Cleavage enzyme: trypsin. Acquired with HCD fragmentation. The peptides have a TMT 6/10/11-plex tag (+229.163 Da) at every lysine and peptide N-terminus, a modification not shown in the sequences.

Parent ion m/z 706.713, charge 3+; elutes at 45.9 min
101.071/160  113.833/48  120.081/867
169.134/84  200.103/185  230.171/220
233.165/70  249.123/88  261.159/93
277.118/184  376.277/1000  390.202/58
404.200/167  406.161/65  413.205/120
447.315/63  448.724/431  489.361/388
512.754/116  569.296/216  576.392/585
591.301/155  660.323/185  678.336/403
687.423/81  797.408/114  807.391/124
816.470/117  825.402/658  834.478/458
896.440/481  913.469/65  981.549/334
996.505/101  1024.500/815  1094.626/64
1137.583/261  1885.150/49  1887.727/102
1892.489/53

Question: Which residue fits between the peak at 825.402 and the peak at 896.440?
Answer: gap=71.038; residue=alanine (A); residue mass=71.037

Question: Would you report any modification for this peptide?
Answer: No modification to report.

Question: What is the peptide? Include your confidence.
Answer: MTESFAQLFEESLK
Probability: 0.99
Not ruled out: none

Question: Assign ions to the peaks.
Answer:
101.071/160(Imm-Q)  113.833/48(?)  120.081/867(Imm-F)
169.134/84(?)  200.103/185(internal-AQ)  230.171/220(cleaved tag)
233.165/70(internal-LF-CO)  249.123/88(internal-FE-CO)  261.159/93(internal-LF)
277.118/184(internal-FE)  376.277/1000(y1)  390.202/58(internal-LFE)
404.200/167(?)  406.161/65(internal-FEE)  413.205/120(?)
447.315/63(?)  448.724/431(?)  489.361/388(y2)
512.754/116(?)  569.296/216(?)  576.392/585(y3)
591.301/155(b3)  660.323/185(b4-H2O)  678.336/403(b4)
687.423/81(y4-H2O)  797.408/114(a5)  807.391/124(b5-H2O)
816.470/117(y5-H2O)  825.402/658(b5)  834.478/458(y5)
896.440/481(b6)  913.469/65(?)  981.549/334(y6)
996.505/101(a7)  1024.500/815(b7)  1094.626/64(y7)
1137.583/261(b8)  1885.150/49(?)  1887.727/102(?)
1892.489/53(?)